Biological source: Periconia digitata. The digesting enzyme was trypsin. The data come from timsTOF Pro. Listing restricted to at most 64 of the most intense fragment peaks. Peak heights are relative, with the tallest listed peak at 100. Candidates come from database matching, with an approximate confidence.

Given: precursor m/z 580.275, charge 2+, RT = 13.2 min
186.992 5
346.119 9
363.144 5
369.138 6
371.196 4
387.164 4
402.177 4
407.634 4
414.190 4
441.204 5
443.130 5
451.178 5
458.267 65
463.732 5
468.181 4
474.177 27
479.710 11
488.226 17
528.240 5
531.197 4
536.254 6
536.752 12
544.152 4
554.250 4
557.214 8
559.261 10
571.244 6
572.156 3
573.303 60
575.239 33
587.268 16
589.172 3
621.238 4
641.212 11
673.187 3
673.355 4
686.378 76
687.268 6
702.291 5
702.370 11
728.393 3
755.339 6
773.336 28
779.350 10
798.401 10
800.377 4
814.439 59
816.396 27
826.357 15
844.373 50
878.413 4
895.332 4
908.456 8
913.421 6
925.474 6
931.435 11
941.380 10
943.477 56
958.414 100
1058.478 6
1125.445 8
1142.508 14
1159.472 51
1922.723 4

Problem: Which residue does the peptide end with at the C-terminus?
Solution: Arginine, symbol R.

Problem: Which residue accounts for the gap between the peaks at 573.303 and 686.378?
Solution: Subtraction gives 113.075, which matches the residue mass of leucine or isoleucine (L/I) (113.084).

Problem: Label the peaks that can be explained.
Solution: 686.378 (y6) | 458.267 (y4) | 573.303 (y5) | 814.439 (y7) | 943.477 (y8) | 474.177 (b4) | 587.268 (b5) | 346.119 (b3) | 925.474 (y8-H2O) | 463.732 (y8-NH3++) | 528.240 (y9-NH3++) | 702.291 (b6)

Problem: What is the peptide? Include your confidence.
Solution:
1. SEEQIDPSVR - 0.99

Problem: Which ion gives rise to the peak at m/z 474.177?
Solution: The ion observed at m/z 474.177 is b4. It represents the first 4 residues (SEEQ), charge 1+.